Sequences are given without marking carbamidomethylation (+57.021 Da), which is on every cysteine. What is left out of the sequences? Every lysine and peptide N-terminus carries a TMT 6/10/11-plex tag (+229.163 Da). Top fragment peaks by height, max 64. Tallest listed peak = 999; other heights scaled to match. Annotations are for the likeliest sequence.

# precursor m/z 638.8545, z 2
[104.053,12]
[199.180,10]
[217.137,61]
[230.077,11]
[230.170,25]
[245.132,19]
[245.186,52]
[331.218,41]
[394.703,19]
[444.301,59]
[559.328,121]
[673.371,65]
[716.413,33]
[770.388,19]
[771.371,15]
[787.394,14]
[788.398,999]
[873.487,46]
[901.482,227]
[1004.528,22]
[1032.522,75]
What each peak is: 104.053 immonium M, 217.137 int. IM-CO, 230.077 int. DN, 230.170 whole tag, 245.132 int. IM, 245.186 y2, 331.218 b1, 444.301 b2, 559.328 b3, 673.371 b4, 770.388 b5-H2O, 771.371 b5-NH3, 788.398 b5, 873.487 a6, 901.482 b6, 1004.528 a7, 1032.522 b7
Top candidate: TLDNDIMLI, probability 0.99
Modified residues: only the fixed ones | Elemental formula: C53[13C]4H98N11[15N]O18S | Error: -0.2 ppm | Share of listed intensity explained: 96% | Bond coverage: 7 of 8 | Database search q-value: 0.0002 | Neutral mass: 1275.694 Da | Order not fixed by the main ion series: none

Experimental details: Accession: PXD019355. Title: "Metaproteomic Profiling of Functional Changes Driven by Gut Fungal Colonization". Organism: Mus musculus. Sample conditions: material: jejunal tissue. The peptides result from digestion with trypsin. The mass spectrometer used was Orbitrap Fusion Lumos, with HCD as the fragmentation method.